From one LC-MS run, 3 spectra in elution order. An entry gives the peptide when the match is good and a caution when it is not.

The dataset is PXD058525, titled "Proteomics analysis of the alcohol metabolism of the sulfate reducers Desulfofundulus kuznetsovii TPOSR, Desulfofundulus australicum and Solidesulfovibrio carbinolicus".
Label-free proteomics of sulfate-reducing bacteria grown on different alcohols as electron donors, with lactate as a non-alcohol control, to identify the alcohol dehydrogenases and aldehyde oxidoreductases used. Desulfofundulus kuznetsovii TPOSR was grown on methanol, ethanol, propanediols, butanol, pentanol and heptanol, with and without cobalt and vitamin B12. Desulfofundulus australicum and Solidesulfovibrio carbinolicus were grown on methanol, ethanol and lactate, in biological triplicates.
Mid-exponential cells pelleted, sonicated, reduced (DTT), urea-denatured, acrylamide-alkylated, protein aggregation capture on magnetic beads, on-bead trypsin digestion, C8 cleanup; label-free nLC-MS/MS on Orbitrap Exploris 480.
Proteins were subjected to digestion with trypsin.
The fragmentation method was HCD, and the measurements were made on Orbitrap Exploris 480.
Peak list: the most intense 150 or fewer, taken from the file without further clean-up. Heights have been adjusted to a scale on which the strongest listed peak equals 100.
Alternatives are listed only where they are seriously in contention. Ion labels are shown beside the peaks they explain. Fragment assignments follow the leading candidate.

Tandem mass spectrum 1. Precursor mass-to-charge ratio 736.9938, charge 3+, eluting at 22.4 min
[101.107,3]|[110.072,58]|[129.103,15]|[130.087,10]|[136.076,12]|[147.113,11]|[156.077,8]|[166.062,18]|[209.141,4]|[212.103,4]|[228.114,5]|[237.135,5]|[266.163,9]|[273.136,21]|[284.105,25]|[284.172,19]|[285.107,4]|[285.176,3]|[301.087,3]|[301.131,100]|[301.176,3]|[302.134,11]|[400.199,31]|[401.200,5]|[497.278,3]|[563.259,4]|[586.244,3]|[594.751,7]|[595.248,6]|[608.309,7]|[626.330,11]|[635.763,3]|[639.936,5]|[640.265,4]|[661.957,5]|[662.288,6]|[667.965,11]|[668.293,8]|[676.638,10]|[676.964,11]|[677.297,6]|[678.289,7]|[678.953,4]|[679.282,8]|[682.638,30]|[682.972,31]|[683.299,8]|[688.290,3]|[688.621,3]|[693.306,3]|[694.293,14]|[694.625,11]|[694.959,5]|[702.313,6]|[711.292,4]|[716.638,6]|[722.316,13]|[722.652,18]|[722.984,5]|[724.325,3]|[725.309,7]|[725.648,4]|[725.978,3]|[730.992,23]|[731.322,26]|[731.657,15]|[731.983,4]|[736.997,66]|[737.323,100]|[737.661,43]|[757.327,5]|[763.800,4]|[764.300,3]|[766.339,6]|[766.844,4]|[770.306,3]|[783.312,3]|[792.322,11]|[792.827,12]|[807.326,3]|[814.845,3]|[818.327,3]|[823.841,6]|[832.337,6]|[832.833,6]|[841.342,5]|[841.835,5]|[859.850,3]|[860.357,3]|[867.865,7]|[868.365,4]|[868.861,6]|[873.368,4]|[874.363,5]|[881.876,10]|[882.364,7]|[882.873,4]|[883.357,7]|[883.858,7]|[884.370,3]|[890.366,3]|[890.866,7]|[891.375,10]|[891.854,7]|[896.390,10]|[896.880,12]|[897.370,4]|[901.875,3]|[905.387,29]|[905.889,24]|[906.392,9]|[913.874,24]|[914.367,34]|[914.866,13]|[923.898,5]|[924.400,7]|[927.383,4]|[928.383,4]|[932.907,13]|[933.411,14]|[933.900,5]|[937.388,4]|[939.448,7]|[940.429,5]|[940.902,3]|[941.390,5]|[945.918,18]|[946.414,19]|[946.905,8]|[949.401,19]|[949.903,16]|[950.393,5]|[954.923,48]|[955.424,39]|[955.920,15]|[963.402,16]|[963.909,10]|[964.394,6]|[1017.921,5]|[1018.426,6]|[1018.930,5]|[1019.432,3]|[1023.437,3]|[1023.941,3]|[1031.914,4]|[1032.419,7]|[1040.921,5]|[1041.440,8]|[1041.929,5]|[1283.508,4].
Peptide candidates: unidentified

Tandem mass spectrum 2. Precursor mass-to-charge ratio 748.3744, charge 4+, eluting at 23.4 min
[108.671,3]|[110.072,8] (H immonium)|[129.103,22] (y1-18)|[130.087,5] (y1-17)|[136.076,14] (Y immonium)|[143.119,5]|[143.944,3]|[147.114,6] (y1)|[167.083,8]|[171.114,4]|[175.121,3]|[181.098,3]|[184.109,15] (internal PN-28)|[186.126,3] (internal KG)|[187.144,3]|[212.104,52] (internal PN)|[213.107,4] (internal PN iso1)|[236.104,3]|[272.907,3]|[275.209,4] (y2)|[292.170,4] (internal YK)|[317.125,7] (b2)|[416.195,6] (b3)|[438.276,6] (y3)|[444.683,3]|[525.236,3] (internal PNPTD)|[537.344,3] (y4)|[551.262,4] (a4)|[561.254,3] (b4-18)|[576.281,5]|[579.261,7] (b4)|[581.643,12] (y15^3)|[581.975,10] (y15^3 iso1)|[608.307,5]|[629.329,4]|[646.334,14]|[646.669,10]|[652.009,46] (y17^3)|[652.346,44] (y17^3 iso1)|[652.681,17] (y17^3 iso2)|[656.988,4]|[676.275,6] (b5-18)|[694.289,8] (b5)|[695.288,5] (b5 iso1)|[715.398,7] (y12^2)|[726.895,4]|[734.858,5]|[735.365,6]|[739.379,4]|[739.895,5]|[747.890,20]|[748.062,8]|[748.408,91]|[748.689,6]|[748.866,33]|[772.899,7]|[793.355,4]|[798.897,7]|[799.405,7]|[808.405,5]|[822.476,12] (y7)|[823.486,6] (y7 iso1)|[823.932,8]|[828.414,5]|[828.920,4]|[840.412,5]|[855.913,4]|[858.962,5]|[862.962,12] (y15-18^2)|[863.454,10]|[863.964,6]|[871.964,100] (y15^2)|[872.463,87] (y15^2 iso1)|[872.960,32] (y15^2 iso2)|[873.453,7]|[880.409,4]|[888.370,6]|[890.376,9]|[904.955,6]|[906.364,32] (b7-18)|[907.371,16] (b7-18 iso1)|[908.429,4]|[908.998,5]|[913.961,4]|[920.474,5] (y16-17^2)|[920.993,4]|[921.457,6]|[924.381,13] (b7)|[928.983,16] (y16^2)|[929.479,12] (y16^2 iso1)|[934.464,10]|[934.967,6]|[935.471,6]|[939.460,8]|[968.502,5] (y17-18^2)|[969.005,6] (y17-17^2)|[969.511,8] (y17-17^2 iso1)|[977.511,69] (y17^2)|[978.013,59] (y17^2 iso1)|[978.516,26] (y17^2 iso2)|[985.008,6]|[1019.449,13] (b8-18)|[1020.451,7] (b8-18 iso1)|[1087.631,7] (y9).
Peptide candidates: {"YH[+15.9949]VYDETIPNPTDENVHKGVEVYKK": "75%", "another sequence or form": "25%"}

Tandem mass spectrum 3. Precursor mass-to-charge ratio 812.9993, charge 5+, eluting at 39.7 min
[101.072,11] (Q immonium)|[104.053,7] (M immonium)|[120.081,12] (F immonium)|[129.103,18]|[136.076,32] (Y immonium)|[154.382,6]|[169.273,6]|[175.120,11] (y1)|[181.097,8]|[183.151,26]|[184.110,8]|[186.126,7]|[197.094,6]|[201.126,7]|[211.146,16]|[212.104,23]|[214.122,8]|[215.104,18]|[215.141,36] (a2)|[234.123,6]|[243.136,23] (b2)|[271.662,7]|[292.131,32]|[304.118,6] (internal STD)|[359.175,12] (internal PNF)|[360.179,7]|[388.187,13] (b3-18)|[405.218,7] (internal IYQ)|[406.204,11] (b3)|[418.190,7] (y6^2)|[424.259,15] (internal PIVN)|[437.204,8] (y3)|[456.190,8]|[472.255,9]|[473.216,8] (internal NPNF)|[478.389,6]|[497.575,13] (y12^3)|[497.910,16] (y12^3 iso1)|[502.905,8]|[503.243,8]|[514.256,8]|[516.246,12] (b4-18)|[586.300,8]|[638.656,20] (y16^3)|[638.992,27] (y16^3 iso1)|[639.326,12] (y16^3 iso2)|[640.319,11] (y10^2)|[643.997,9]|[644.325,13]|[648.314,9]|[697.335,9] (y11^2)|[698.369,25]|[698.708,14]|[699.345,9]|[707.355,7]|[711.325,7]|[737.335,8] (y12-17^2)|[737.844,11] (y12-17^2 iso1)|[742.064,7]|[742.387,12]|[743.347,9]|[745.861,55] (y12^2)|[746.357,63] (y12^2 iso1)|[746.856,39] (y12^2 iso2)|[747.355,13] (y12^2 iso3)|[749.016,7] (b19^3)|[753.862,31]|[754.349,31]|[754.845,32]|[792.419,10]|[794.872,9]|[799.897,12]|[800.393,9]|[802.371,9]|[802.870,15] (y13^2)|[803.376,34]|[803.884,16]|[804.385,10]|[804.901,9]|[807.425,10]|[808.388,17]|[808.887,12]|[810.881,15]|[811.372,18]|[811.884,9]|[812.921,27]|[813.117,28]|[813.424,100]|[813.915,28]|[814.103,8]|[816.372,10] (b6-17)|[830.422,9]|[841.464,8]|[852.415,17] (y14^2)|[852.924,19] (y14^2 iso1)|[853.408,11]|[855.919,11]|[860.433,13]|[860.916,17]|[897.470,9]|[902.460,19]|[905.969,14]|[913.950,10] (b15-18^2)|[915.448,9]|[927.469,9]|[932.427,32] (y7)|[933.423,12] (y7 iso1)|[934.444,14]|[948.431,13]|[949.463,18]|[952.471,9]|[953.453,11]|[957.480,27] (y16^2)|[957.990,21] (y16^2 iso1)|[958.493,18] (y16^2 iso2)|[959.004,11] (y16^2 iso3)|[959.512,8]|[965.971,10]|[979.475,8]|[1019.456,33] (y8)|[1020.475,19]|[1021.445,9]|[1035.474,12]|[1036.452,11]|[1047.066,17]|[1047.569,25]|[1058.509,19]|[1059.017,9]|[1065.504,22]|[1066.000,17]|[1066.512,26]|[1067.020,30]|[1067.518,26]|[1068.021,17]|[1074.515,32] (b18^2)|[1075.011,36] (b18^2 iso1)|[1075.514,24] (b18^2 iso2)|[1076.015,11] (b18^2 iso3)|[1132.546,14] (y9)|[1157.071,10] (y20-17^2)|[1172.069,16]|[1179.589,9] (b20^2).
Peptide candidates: {"EIYQPW[+15.9949]HTFKDNVGISTDPIVNPNFISPHNFMMR": "25%", "EIYQPWH[+15.9949]TFKDNVGISTDPIVNPNFISPHNFMMR": "10%", "another sequence or form": "65%"}
These differ only in where the modification sits.